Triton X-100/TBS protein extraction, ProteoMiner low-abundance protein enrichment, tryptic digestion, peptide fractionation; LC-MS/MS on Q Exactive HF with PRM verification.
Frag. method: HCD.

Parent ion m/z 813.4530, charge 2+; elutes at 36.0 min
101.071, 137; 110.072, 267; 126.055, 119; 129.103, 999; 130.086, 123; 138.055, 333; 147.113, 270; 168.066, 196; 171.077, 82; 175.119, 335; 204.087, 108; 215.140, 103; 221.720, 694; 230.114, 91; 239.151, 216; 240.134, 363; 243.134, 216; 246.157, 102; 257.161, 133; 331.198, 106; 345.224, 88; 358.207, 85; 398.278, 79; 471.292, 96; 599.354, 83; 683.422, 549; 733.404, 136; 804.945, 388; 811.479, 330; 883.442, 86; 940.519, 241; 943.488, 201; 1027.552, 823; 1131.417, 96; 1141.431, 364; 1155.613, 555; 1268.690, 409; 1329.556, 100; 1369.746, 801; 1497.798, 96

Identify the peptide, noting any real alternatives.
KQTLQSEQPLQVAR
Est. probability: 99%

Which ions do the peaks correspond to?
* 175.119 = y1
* 246.157 = y2
* 345.224 = y3
* 683.422 = y6
* 811.479 = y7
* 940.519 = y8
* 1027.552 = y9
* 1155.613 = y10
* 1268.690 = y11
* 1369.746 = y12
* 1497.798 = y13
* 257.161 = b2
* 358.207 = b3
* 471.292 = b4
* 599.354 = b5
* 943.488 = b8
* 239.151 = b2-18
* 240.134 = b2-17
* 804.945 = prec-17^2
* 215.140 = int(TL)
* 230.114 = int(QT)
* 101.071 = Q immonium

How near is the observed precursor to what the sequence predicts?
The calculated m/z equals 813.4521; accordingly, the error equals +1.1 ppm.

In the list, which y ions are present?
y1, y2, y3, y6, y7, y8, y9, y10, y11, y12 and y13.

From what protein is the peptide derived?
26S proteasome regulatory subunit 7 (PSMC2, P35998), residues 84 to 97.